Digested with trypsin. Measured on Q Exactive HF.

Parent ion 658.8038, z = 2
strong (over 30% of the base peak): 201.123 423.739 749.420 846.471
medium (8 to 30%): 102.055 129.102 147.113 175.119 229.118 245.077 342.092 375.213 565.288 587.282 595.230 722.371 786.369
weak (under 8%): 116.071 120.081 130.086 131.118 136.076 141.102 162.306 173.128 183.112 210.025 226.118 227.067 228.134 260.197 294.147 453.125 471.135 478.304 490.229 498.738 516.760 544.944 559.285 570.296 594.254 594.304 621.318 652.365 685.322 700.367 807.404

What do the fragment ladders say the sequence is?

Precursor m/z 658.8038, charge 2+, neutral mass 1315.593 Da.

y ladder (C-terminus first), start = water + proton (19.018):
y1 147.113: +128.095 = K
y2 260.197: +113.084 = L/I
y4 478.304: +218.107 = perhaps A + F (order unknown)
y6 652.365: +174.061 = tentatively S + S
y7 749.420: +97.055 = P
y8 846.471: +97.051 = P
Delta mass, final y ion to intact peptide (MH+): 470.13 = unidentified residues

b series from the N-terminal end, starting value H+ (1.007):
b 227.067: +226.060 = unidentified residues
b 342.092: +115.025 = D
b 471.135: +129.043 = E

That gives [226.060 Da]DEPP[174.061 Da][218.107 Da]LK; these steps do not settle the rest. Mass does not tell L from I, so L stands for either.

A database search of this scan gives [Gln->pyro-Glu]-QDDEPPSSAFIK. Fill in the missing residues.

- [Gln->pyro-Glu]-QD: calculated 226.059, observed 226.060
- SS: calculated 174.064, observed 174.061
- AF: calculated 218.106, observed 218.107
Calculated mass 1315.593 Da; observed 1315.593 Da.

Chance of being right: 99%
Peak identities:
  102.055 imm(E)
  120.081 imm(F)
  129.102 y1-H2O
  130.086 y1-NH3
  147.113 y1
  227.067 b2
  245.077 internal-DE
  260.197 y2
  342.092 b3
  375.213 y7++
  423.739 y8++
  453.125 b4-H2O
  471.135 b4
  478.304 y4
  490.229 internal-PSSAF
  587.282 internal-PPSSAF
  652.365 y6
  749.420 y7
  846.471 y8